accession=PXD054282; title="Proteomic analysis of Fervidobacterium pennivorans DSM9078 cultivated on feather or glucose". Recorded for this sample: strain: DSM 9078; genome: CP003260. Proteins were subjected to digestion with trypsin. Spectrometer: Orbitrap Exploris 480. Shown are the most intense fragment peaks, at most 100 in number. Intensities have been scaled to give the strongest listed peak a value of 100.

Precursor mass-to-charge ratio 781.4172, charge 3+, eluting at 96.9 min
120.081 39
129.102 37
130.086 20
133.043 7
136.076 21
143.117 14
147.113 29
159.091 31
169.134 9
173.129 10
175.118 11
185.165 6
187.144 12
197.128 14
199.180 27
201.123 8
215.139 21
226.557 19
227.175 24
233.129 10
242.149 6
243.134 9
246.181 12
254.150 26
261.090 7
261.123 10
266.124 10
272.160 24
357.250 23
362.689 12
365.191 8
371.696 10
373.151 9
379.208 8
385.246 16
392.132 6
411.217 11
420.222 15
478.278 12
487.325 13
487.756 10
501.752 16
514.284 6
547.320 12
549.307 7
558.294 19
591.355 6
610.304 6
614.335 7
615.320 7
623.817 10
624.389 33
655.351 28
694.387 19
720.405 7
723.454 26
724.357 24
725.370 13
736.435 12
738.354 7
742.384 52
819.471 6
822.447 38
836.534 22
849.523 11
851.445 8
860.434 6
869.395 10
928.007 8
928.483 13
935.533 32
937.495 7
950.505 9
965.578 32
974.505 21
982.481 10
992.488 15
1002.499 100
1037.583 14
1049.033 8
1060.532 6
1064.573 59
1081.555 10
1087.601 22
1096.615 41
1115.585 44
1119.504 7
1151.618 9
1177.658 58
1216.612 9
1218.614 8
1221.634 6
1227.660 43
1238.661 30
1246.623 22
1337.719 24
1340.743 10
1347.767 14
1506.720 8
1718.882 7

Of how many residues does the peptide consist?
Length: 20 residues.

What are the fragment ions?
y1 = 147.113, y2 = 246.181, y4 = 487.325, y5 = 624.389, y6 = 723.454, y7 = 836.534, y8 = 965.578, y9 = 1096.615, y10 = 1227.660, y10²⁺ = 614.335, y11 = 1340.743, b6 = 655.351, b7 = 742.384, b7²⁺ = 371.696, b8²⁺ = 420.222, b9 = 1002.499, b9²⁺ = 501.752, b10 = 1115.585, b10²⁺ = 558.294, b11 = 1246.623, b11²⁺ = 623.817, b13 = 1506.720, b17²⁺ = 992.488, b18²⁺ = 1049.033, y1-H2O = 129.102, y1-NH3 = 130.086, b7-H2O²⁺ = 362.689, b8-H2O²⁺ = 411.217, a9 = 974.505, int VHQ = 365.191, int HQL = 379.208, int MME = 392.132, int LVHQ = 478.278, immonium Y = 136.076

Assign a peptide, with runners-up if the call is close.
1. LRGVNDSPYIMMELVHQLVK, very strong

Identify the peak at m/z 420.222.
m/z 420.222 is b8²⁺: the first 8 residues (LRGVNDSP), charge 2+.